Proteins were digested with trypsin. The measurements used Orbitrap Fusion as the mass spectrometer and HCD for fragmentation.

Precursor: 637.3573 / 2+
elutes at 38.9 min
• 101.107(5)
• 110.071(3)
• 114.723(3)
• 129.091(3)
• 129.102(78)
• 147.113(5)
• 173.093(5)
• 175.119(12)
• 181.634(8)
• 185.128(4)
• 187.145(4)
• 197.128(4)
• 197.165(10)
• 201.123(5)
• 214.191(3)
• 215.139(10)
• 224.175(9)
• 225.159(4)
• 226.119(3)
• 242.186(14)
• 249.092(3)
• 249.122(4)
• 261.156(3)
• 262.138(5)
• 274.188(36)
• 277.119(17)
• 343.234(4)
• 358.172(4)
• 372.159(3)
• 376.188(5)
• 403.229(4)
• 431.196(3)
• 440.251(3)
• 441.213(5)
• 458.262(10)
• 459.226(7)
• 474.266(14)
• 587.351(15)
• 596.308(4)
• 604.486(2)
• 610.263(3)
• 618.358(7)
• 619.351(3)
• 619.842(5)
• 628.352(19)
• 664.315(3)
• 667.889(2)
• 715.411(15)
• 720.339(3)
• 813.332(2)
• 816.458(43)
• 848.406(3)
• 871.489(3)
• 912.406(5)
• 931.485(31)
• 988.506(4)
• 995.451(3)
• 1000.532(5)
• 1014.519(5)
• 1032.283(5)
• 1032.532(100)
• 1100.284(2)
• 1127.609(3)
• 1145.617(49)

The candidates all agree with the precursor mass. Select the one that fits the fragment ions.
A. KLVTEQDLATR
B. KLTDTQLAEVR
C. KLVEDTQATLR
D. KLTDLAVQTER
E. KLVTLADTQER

B, i.e. KLTDTQLAEVR. Looking at matched b and y ions, we get 4 for A, 15 for B, 4 for C, 8 for D and 4 for E.

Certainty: 0.99
Fragment annotation:
  101.107 a1+
  175.119 y1+
  185.128 internal LA
  187.145 internal LT-CO
  197.128 internal LT-H2O
  214.191 a2+
  215.139 internal LT
  224.175 b2-H2O+
  225.159 b2-NH3+
  242.186 b2+
  274.188 y2+
  343.234 b3+
  403.229 y3+
  440.251 b4-H2O+
  458.262 b4+
  474.266 y4+
  587.351 y5+
  628.352 prec-H2O++
  715.411 y6+
  816.458 y7+
  871.489 b8+
  931.485 y8+
  1000.532 b9+
  1014.519 y9-H2O+
  1032.532 y9+
  1127.609 y10-H2O+
  1145.617 y10+